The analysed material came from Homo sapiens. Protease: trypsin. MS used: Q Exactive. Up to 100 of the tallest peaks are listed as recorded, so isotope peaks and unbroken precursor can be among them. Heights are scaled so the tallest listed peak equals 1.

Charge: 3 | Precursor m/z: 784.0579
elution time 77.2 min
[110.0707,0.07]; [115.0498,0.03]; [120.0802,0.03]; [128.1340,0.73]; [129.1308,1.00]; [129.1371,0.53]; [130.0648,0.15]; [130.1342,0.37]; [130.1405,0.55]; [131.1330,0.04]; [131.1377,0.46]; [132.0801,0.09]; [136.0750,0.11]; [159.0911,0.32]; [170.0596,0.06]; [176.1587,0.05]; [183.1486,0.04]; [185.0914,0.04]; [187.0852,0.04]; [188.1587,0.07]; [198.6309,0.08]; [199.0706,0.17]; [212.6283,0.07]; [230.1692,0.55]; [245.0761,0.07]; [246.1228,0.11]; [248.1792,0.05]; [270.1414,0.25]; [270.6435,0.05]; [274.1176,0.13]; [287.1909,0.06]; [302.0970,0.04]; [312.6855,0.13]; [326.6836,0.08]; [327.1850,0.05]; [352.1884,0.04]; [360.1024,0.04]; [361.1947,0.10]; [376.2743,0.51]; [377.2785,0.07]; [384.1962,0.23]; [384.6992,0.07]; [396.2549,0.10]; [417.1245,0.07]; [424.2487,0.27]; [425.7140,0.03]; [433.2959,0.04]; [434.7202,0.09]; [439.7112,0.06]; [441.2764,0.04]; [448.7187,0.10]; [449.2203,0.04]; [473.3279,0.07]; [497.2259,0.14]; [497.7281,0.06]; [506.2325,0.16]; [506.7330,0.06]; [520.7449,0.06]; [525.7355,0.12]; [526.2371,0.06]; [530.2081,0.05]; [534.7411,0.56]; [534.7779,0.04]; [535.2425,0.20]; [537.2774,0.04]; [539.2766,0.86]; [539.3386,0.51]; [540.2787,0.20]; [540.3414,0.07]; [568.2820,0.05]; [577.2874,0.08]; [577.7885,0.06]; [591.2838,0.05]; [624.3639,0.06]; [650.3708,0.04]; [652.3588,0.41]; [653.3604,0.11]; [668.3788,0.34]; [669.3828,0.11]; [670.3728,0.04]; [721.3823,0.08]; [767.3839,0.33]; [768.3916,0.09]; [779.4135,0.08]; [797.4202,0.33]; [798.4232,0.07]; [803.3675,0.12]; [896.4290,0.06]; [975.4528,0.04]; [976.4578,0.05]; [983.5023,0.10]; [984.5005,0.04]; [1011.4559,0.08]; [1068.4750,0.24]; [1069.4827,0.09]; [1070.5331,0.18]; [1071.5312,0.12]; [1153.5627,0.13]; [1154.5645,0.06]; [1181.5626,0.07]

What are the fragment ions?
tag reporter: 129.1308
b3: 539.2766
tag reporter: 128.1340
b8²⁺: 534.7411
cleaved tag: 230.1692
tag reporter: 130.1405
tag reporter: 129.1371
y1: 376.2743
y2: 539.3386
tag reporter: 131.1377
b4: 652.3588
tag reporter: 130.1342
y3: 668.3788
y4: 797.4202
b5: 767.3839
imm. W: 159.0911
b2: 424.2487
b3²⁺: 270.1414
b8: 1068.4750
b5²⁺: 384.1962
b3 iso1: 540.2787
b8²⁺ iso1: 535.2425
y6: 1070.5331
b7²⁺: 506.2325
b7-H2O²⁺: 497.2259
a9: 1153.5627
internal SW: 274.1176
b8-H2O²⁺: 525.7355
y6 iso1: 1071.5312
b4 iso1: 653.3604
y3 iso1: 669.3828
internal SW-CO: 246.1228
imm. Y: 136.0750
a2: 396.2549
y5: 983.5023
b6²⁺: 448.7187
b5 iso1: 768.3916
b8 iso1: 1069.4827
b4²⁺: 326.6836
b7: 1011.4559
y4-H2O: 779.4135
b2²⁺: 212.6283
b9: 1181.5626
y2 iso1: 540.3414
internal N[Deamidated]EDG: 417.1245
b5²⁺ iso1: 384.6992
internal N[Deamidated]E: 245.0761
imm. H: 110.0707
y1 iso1: 377.2785
y4 iso1: 798.4232
a9 iso1: 1154.5645
b7²⁺ iso1: 506.7330
a4: 624.3639
b6-H2O²⁺: 439.7112
b6: 896.4290
b7-H2O²⁺ iso1: 497.7281
b8-H2O²⁺ iso1: 526.2371
b1: 287.1909
b4²⁺ iso1: 327.1850
b3²⁺ iso1: 270.6435
b9²⁺: 591.2838
y3-H2O: 650.3708
y5 iso1: 984.5005
internal N[Deamidated]ED: 360.1024
internal EDG: 302.0970
tag reporter: 131.1330
b6²⁺ iso1: 449.2203

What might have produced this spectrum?
[TMT6plex]-GHDLN[Deamidated]EDGLVSWEEYK[TMT6plex]
Estimated probability: 99%

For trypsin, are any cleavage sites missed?
Count: 0.

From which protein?
Calumenin (CALU, O43852), residues 115 to 130.

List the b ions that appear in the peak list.
b1, b2, b3, b4, b5, b6, b7, b8 and b9.